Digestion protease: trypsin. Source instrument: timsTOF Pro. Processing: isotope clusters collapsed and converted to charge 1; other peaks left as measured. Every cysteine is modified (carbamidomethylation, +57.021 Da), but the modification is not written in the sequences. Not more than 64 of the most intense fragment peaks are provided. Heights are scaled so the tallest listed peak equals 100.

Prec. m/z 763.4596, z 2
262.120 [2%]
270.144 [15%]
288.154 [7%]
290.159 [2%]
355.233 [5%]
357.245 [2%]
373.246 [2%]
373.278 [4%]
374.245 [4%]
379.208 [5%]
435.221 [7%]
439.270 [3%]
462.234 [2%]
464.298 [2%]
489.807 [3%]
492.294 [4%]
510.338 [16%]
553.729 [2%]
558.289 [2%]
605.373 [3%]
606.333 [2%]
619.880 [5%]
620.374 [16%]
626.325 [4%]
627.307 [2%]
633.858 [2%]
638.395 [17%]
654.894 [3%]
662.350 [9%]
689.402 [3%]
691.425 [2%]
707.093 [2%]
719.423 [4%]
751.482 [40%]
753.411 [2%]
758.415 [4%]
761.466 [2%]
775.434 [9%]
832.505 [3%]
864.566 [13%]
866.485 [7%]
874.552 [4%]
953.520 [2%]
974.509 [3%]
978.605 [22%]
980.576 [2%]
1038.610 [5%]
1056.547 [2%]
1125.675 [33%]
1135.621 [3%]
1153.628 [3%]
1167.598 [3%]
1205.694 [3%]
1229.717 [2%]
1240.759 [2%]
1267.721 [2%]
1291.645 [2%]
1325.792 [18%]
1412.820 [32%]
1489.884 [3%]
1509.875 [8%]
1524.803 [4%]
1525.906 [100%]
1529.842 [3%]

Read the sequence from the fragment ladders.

The uncharged mass of the precursor at m/z 763.4596 (2+) is 1524.905 Da.

Reading the y ions from the C-terminus, with water plus a proton (19.018) as the start:
y? 373.278: +354.260 = an open gap
y? 510.338: +137.060 = H
y? 638.395: +128.057 = Q
y? 751.482: +113.087 = L/I
y? 864.566: +113.084 = L/I
y? 978.605: +114.039 = N
y? 1125.675: +147.070 = F
y? 1325.792: +200.117 = tentatively L/I + S, or T + V, order unknown
y? 1412.820: +87.028 = S
Delta mass, final y ion to intact peptide (MH+): 113.09 = L/I

b series, N-terminal residue first, counted from a proton (1.007):
b? 288.154: +287.147 = tentatively M + R, or T + W, order unknown
b? 662.350: +374.196 = an open gap
b? 775.434: +113.084 = L/I
b? 1153.628: +378.194 = an open gap
Beyond the last b ion, up to the whole peptide (MH+, less water): 354.27 = an open gap

From b 288.154, y 1325.792 and the neutral mass: 87.03 = S
From b 288.154, y 1125.675 and the neutral mass: 113.09 = L/I

So far the sequence reads LSSLFNLLQH(354.260 Da), with masses in place of the unread parts. Read L as L or I.

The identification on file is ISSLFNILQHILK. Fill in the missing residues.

The gap of 354.260 is ILK, calculated 354.263.
The whole peptide comes to 1524.903 Da, against 1524.905 measured.

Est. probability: 99%
Peaks accounted for:
precursor+: 1525.91
y6+: 751.48
y9+: 1125.68
y12+: 1412.82
y8+: 978.61
y11+: 1325.79
y5+: 638.40
y4+: 510.34
b3-H2O+: 270.14
y7+: 864.57
b7+: 775.43
b6+: 662.35
b3+: 288.15
internal SSLF: 435.22
internal ILQ: 355.23
y10++: 619.88
internal LQH: 379.21
y3+: 373.28
internal ILQH: 492.29
b7-NH3+: 758.42
b10-H2O+: 1135.62
y8++: 489.81
b10+: 1153.63
internal SLFN: 462.23
b11++: 633.86
internal FN: 262.12